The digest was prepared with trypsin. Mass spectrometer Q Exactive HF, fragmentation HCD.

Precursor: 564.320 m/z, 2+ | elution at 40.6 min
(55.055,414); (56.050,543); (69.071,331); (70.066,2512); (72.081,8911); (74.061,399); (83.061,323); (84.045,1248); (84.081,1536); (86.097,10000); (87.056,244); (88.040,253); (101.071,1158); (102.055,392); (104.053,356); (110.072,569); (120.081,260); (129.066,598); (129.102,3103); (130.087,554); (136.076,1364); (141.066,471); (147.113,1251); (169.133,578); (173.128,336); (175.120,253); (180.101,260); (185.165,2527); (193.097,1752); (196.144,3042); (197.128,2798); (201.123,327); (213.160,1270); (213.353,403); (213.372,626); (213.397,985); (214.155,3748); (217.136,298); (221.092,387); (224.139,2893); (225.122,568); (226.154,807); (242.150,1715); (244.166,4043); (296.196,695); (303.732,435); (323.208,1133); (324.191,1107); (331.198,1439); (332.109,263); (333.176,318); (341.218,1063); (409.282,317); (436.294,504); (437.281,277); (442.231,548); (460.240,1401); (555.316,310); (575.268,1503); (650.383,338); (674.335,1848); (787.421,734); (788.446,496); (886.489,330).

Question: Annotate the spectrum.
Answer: [(147.113, "y1"), (244.166, "y2"), (331.198, "y3"), (460.240, "y4"), (575.268, "y5"), (674.335, "y6"), (787.421, "y7"), (886.489, "y8"), (242.150, "b2"), (341.218, "b3"), (129.102, "y1-H2O"), (130.087, "y1-NH3"), (226.154, "y2-H2O"), (442.231, "y4-H2O"), (224.139, "b2-H2O"), (225.122, "b2-NH3"), (323.208, "b3-H2O"), (324.191, "b3-NH3"), (436.294, "b4-H2O"), (437.281, "b4-NH3"), (650.383, "b6-H2O"), (101.071, "a1"), (214.155, "a2"), (555.316, "precursor-H2O(2+)"), (185.165, "internal LV-CO"), (213.160, "internal LV"), (332.109, "internal DES"), (70.066, "immonium P"), (72.081, "immonium V"), (84.045, "immonium E-H2O"), (84.081, "immonium K-NH3"), (86.097, "immonium L/I"), (88.040, "immonium D"), (102.055, "immonium E")]

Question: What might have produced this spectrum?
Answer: QLVIVDESPK, probability 99%

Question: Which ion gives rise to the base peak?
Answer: The ion observed at m/z 86.097 is immonium L/I. It represents the immonium ion of leucine or isoleucine.

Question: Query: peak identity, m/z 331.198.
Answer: For m/z 331.198, the assignment is y3: the last 3 residues (SPK), charge 1+.